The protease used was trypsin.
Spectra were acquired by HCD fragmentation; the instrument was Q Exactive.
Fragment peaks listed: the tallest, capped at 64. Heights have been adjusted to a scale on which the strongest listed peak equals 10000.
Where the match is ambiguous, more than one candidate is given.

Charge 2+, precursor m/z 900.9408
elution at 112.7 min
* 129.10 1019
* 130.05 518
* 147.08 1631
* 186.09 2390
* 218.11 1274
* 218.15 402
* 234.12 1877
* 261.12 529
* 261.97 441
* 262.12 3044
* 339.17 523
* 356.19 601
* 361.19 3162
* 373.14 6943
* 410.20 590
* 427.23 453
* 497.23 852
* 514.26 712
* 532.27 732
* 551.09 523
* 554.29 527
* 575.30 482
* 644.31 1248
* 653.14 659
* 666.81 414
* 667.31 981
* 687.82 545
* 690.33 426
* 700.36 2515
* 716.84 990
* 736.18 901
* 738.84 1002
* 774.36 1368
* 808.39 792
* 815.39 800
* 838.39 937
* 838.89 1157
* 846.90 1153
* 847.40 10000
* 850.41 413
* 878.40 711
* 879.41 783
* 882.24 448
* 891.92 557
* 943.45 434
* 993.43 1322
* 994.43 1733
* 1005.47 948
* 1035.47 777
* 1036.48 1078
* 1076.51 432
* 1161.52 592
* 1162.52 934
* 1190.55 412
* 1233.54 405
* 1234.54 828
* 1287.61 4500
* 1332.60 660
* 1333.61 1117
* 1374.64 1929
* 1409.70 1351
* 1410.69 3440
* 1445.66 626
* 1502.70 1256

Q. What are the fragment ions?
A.
| m/z | ion |
|---|---|
| 218.15 | y2 |
| 575.30 | y5 |
| 690.33 | y6 |
| 1005.47 | y9 |
| 1076.51 | y10 |
| 1190.55 | y11 |
| 1287.61 | y12 |
| 644.31 | y12²⁺ |
| 1374.64 | y13 |
| 687.82 | y13²⁺ |
| 1502.70 | y15 |
| 808.39 | y16²⁺ |
| 186.09 | b2 |
| 356.19 | b4 |
| 427.23 | b5 |
| 514.26 | b6 |
| 129.10 | y1-H2O |
| 339.17 | b4-NH3 |
| 410.20 | b5-NH3 |
| 497.23 | b6-NH3 |
| 891.92 | precursor-H2O²⁺ |

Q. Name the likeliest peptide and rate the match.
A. ANIGASPNASDLDEEVAK (0.90)

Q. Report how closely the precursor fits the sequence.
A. The theoretical value, m/z 900.9341, yields a relative error of +7.4 ppm.

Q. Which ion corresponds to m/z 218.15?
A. The peak at m/z 218.15 comes from y2, that is, the last 2 residues (AK), charge 1+.

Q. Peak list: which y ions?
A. y2, y5, y6, y9, y10, y11, y12, y13, y15 and y16.

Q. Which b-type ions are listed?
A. b2, b4, b5 and b6.